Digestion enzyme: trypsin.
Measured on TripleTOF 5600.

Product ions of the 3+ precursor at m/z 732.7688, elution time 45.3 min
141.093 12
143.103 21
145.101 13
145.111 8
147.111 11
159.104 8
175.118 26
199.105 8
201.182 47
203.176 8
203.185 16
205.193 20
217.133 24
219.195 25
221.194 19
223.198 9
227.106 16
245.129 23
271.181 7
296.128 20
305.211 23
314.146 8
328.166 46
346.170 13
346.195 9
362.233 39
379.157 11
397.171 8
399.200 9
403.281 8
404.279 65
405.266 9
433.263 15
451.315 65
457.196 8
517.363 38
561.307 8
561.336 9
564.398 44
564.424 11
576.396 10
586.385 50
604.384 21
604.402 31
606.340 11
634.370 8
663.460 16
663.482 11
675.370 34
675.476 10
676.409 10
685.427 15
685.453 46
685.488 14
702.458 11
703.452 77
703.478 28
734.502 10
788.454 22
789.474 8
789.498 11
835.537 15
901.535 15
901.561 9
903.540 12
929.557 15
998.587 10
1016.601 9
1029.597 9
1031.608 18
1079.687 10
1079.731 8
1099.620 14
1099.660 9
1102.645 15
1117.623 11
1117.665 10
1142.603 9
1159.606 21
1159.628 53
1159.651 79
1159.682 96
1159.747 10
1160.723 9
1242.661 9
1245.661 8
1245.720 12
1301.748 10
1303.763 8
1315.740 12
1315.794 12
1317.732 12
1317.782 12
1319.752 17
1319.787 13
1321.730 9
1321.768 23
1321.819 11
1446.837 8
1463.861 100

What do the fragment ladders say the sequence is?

The precursor at m/z 732.7688, charge 3+, has a neutral mass of 2195.285 Da.

y series, C-terminal residue first, counted from water plus a proton (19.018):
y1 451.315: +432.297 = K(+304.21)
y2 564.398: +113.083 = L/I
y3 663.460: +99.062 = V
y4 734.502: +71.042 = A
y? 1079.687: +345.185 = an unassigned stretch
The gap from the last y ion to the whole peptide (MH+) is 1116.60, which corresponds to an unassigned stretch

b ions, from the N-terminus, starting at a proton (1.007):
b1 404.279: +403.272 = V with the terminal +304.21
b2 517.363: +113.084 = L/I
b3 604.402: +87.039 = S
b4 703.478: +99.076 = V
b6 929.557: +226.079 = a gap consistent with E + P
b7 1016.601: +87.044 = S

Given the precursor mass, the b ion at 1016.601 and the y ion at 1079.687 break bonds that are 101.01 apart: T

Together the steps give (itraq8)-VLSV[226.079 Da]ST[345.185 Da]AVLK(itraq8), with each open stretch written as its mass. I and L are not distinguished.

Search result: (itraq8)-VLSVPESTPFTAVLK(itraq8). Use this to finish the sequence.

The gap of 226.079 is PE, calculated 226.095.
The gap of 345.185 is PFT, calculated 345.169.
Peptide mass: 2195.303 Da (calculated).

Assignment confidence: very high
Fragment matches:
- 305.211: intact tag
- 404.279: b1
- 451.315: y1
- 517.363: b2
- 564.398: y2
- 576.396: a3
- 586.385: b3-H2O
- 604.402: b3
- 634.370: y9++
- 663.460: y3
- 685.453: b4-H2O
- 703.478: b4
- 734.502: y4
- 788.454: y12-NH3++
- 901.561: a6
- 929.557: b6
- 998.587: b7-H2O
- 1016.601: b7
- 1079.687: y7
- 1099.620: b8-H2O
- 1117.623: b8